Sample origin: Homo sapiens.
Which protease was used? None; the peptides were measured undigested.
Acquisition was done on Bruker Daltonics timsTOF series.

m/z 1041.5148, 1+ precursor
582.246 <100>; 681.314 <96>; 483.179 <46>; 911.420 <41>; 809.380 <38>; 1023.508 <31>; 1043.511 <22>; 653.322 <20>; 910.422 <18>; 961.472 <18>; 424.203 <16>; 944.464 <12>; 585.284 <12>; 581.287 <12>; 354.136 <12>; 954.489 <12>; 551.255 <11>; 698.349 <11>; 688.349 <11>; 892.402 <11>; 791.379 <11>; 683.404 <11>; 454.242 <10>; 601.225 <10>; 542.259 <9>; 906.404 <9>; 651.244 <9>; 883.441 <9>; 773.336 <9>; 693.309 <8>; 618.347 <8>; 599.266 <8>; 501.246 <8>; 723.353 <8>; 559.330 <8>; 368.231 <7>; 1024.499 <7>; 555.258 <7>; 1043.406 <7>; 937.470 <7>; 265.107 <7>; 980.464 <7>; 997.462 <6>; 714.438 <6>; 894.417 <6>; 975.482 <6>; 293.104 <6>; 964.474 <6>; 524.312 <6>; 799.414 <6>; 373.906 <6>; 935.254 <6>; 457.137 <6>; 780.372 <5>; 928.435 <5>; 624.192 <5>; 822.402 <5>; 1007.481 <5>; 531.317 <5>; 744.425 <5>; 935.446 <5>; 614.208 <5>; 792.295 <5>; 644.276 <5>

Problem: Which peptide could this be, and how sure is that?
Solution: SHEEVVQTL (99%)

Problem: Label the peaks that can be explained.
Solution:
559.330: y5
954.489: y8
354.136: b3
483.179: b4
582.246: b5
681.314: b6
809.380: b7
910.422: b8
799.414: y7-H2O
937.470: y8-NH3
791.379: b7-H2O
892.402: b8-H2O
653.322: a6
1023.508: parent-H2O
1024.499: parent-NH3

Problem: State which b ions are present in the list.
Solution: b3, b4, b5, b6, b7 and b8.

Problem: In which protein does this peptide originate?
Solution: Transcriptional regulator QRICH1 (QRICH1, Q2TAL8), residues 371 to 379.

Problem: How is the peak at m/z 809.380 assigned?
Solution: The m/z 809.380 peak is b7, meaning the first 7 residues (SHEEVVQ), charge 1+.

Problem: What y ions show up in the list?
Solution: y5 and y8.